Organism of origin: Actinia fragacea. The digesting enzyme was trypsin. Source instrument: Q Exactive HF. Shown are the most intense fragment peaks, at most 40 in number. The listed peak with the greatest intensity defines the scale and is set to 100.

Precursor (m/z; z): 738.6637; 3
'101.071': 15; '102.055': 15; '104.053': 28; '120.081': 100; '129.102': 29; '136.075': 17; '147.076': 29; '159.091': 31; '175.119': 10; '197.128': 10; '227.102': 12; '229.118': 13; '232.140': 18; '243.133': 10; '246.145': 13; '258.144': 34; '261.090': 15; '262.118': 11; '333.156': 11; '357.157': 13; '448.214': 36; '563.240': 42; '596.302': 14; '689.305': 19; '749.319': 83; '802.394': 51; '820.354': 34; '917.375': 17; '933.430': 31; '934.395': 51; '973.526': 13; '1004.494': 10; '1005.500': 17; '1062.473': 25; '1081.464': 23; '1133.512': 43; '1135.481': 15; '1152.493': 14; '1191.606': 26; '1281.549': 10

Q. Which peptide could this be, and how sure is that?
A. KAGSESEIMEAFNAWDSEGR
Reliability: 99%

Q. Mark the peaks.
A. 102.055 (E immonium), 104.053 (M immonium), 120.081 (b3-H2O++), 159.091 (W immonium), 175.119 (y1), 232.140 (y2), 243.133 (internal EI), 261.090 (internal ME), 262.118 (internal FN), 333.156 (internal AFN), 448.214 (y4), 563.240 (y5), 689.305 (b7), 749.319 (y6), 802.394 (b8), 820.354 (y7), 917.375 (y8-NH3), 933.430 (b9), 934.395 (y8), 1062.473 (b10), 1081.464 (y9), 1133.512 (b11), 1135.481 (y10-NH3), 1152.493 (y10), 1281.549 (y11)

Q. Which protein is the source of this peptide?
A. Calmodulin-like protein 12 (LOC116305655, A0A6P8IVY0, Actinia tenebrosa), residues 259 to 278.